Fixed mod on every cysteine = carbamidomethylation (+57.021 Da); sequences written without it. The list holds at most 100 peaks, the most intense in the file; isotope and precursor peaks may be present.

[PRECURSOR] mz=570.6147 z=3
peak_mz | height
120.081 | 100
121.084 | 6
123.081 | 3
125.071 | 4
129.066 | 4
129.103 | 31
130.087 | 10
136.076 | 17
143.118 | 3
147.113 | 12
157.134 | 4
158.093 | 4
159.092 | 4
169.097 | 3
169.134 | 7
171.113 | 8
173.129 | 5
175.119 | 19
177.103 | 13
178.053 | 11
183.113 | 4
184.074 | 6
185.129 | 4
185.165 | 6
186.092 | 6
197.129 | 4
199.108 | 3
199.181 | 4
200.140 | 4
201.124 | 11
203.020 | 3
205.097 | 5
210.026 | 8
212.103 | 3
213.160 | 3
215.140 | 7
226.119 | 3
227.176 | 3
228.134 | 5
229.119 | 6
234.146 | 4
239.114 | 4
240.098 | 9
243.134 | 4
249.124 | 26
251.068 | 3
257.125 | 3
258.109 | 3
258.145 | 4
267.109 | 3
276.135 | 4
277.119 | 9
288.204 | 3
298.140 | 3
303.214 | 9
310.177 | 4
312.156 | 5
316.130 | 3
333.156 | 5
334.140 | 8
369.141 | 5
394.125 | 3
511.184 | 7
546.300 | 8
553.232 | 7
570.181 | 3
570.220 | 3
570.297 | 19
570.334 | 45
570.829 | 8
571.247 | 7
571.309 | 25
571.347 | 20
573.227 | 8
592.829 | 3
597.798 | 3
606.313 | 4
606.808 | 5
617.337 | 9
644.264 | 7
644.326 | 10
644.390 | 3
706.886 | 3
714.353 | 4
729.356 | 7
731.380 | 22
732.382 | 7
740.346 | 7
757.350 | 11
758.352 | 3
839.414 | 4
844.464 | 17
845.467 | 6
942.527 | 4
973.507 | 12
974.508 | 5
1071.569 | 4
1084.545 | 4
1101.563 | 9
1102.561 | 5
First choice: FEGFQQELNANEKR
Match confidence: 99%
Chemical formula: C74H112N22O25
Calculated mass: 1708.8169 Da
Error: +3.1 ppm
Matched intensity: 44%
Bond coverage: 10 of 13
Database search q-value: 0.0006
Residues whose order the peaks leave open: F1-E2, F4-Q5, N11-E12
What each peak is: 120.081 -> immonium F; 249.124 -> a2; 731.380 -> y6; 175.119 -> y1; 844.464 -> y7; 177.103 -> internal-GF-CO; 973.507 -> y8; 1101.563 -> y9; 240.098 -> internal-QE-H2O; 277.119 -> b2; 303.214 -> y2; 617.337 -> y5; 546.300 -> y4; 334.140 -> b3; 215.140 -> internal-EL-CO; 732.382 -> y6 isotope; 845.467 -> y7 isotope; 121.084 -> immonium F isotope; 606.808 -> y10-NH3++; 333.156 -> internal-GFQ; 1102.561 -> y9 isotope; 974.508 -> y8 isotope; 228.134 -> internal-LN; 205.097 -> internal-GF; 606.313 -> y10-H2O++; 1084.545 -> y9-NH3; 158.093 -> y1-NH3; 276.135 -> internal-FQ; 714.353 -> y6-NH3; 243.134 -> internal-EL; 200.140 -> internal-LN-CO; 258.145 -> internal-EK; 258.109 -> internal-QE; 316.130 -> b3-H2O; 257.125 -> internal-QQ

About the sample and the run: Digestion was done with trypsin. Fragment spectra were generated by HCD and measured on Q Exactive.